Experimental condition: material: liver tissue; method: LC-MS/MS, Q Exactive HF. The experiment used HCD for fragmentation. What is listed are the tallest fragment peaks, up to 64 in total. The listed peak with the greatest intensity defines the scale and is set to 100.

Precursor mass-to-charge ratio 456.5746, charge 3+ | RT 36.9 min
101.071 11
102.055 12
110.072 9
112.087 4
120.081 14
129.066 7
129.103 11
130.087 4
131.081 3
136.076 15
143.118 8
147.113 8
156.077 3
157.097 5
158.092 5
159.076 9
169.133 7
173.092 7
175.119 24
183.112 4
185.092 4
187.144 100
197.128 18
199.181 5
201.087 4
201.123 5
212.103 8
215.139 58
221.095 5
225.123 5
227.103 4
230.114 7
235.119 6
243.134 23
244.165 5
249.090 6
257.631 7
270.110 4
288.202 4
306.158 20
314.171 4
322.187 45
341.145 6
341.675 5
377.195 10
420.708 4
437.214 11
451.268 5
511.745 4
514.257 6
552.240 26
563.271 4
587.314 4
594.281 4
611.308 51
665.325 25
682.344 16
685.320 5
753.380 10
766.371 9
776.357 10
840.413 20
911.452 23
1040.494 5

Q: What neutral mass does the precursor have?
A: With 1.00728 as the proton mass, (m/z − 1.00728) × 3 = 1366.702 Da.

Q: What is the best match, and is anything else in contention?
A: TLLEASAAPHAMR, probability 0.99

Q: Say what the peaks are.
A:
* 102.06 = imm. E
* 110.07 = imm. H
* 112.09 = imm. R-NH3
* 131.08 = int(AS-CO)
* 158.09 = y1-NH3
* 159.08 = int(AS)
* 173.09 = int(EA-CO)
* 175.12 = y1
* 187.14 = a2
* 197.13 = b2-H2O
* 201.09 = int(EA)
* 212.10 = int(ASA-H2O)
* 215.14 = b2
* 225.12 = int(LE-H2O)
* 230.11 = int(ASA)
* 235.12 = int(PH)
* 243.13 = int(LE)
* 257.63 = y4(2+)
* 306.16 = y2
* 314.17 = int(LEA)
* 341.68 = y6(2+)
* 377.20 = y3
* 420.71 = y8(2+)
* 511.75 = y10-H2O(2+)
* 514.26 = y4
* 594.28 = y5-NH3
* 611.31 = y5
* 665.33 = y6-NH3
* 682.34 = y6
* 753.38 = y7
* 840.41 = y8
* 911.45 = y9
* 1040.49 = y10

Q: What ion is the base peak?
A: m/z: 187.144 | Ion: a2 | Description: the first 2 residues (TL), charge 1+, minus CO

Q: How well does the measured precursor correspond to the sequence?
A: By calculation the m/z is 456.5748, which means an error of -0.5 ppm.

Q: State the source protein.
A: Galactokinase (GALK1, P51570), residues 354 to 366.